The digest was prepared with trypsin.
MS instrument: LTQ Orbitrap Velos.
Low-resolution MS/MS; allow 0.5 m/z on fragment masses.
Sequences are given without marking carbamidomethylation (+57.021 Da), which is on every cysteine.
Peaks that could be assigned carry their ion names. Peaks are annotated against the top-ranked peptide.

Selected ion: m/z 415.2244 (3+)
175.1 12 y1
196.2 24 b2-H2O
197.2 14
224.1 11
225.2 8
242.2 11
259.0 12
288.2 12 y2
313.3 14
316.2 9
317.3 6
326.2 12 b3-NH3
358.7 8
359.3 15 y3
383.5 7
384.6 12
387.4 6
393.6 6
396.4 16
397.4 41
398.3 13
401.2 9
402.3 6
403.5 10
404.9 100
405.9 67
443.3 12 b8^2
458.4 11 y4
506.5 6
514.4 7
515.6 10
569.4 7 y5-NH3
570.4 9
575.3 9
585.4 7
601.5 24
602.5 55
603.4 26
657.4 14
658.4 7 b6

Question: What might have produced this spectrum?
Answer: NVEDLSQVALR
Match probability: 0.99

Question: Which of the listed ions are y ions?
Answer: y1, y2, y3 and y4.

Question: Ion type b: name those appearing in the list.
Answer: b6 and b8.

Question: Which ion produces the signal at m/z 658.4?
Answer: That peak, m/z 658.4, is b6: the first 6 residues (NVEDLS), charge 1+.

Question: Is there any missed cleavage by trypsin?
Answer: Zero missed sites.